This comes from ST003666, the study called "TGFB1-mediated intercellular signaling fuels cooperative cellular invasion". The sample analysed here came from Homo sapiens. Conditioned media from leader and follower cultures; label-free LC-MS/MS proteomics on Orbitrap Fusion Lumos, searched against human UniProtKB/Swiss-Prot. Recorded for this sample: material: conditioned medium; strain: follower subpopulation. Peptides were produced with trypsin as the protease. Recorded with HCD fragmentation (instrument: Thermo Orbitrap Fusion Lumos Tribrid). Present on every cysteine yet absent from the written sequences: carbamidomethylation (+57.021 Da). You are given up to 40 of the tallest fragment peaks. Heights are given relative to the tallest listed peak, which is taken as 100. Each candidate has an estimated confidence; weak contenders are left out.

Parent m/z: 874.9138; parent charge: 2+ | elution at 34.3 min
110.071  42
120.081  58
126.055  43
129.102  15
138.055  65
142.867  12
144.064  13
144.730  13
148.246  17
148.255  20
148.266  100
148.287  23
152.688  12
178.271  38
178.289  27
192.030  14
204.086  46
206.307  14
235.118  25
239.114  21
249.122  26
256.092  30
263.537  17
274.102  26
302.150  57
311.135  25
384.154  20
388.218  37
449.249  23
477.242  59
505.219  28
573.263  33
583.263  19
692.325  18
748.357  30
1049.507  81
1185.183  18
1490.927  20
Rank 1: DGTQQAVPLEHPSSPW
ID confidence: moderate
Observed mass: 1747.813 Da
Annotation:
110.071  42 "imm(H)"
120.081  58 "unassigned"
126.055  43 "unassigned"
129.102  15 "unassigned"
138.055  65 "unassigned"
142.867  12 "unassigned"
144.064  13 "unassigned"
144.730  13 "unassigned"
148.246  17 "unassigned"
148.255  20 "unassigned"
148.266  100 "unassigned"
148.287  23 "unassigned"
152.688  12 "unassigned"
178.271  38 "unassigned"
178.289  27 "unassigned"
192.030  14 "unassigned"
204.086  46 "unassigned"
206.307  14 "unassigned"
235.118  25 "unassigned"
239.114  21 "unassigned"
249.122  26 "unassigned"
256.092  30 "b3-H2O"
263.537  17 "unassigned"
274.102  26 "b3"
302.150  57 "y2"
311.135  25 "unassigned"
384.154  20 "b4-H2O"
388.218  37 "unassigned"
449.249  23 "unassigned"
477.242  59 "int. PLEH"
505.219  28 "unassigned"
573.263  33 "y5"
583.263  19 "unassigned"
692.325  18 "y6-H2O"
748.357  30 "unassigned"
1049.507  81 "y9"
1185.183  18 "unassigned"
1490.927  20 "unassigned"